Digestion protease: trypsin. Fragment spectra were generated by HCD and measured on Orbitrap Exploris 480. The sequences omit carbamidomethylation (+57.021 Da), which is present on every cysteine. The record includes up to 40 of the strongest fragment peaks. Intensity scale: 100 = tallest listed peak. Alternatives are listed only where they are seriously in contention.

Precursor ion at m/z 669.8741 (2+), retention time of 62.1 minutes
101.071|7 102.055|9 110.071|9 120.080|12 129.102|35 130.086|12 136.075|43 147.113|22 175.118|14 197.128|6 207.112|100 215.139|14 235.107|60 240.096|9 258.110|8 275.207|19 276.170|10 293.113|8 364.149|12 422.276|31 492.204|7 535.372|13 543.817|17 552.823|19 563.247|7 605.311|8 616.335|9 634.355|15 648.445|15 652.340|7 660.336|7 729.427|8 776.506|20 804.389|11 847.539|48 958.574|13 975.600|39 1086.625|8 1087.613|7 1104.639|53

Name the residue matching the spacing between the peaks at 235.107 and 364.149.
The gap amounts to 129.042; the matching residue is glutamate (E) at residue mass 129.043.

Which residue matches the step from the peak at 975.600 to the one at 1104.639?
Here the gap is 129.039, a match for glutamate (E) with its residue mass of 129.043.

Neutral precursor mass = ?
1337.734 Da, the result of (m/z minus 1.00728) times 2.

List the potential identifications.
AYEQAQLIFKK, probability 0.99

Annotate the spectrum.
y(1) +K (147.113) | y(2) +K (275.207) | y(3) +F (422.276) | y(5) +LI (648.445) | y(6) +Q (776.506) | y(7) +A (847.539) | y(8) +Q (975.600) | y(9) +E (1104.639) | y(9) 2+ (552.823) | y(10) 2+ +Y (634.355) | b(2) +AY (235.107) | b(3) +E (364.149) | b(4) +Q (492.204) | b(5) +A (563.247) | b(7) +QL (804.389) | y(1)-H2O (129.102) | y(1)-NH3 (130.086) | y(8)-NH3 (958.574) | y(9)-H2O (1086.625) | y(9)-NH3 (1087.613) | y(9)-H2O 2+ (543.817) | a(2) (207.112) | int(EQ-H2O) (240.096) | int(EQ) (258.110) | int(FK) (276.170) | int(YE) (293.113) | immonium Q (101.071) | immonium E (102.055) | immonium F (120.080) | immonium Y (136.075)

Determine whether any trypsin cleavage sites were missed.
1, after K10.

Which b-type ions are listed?
b2, b3, b4, b5 and b7.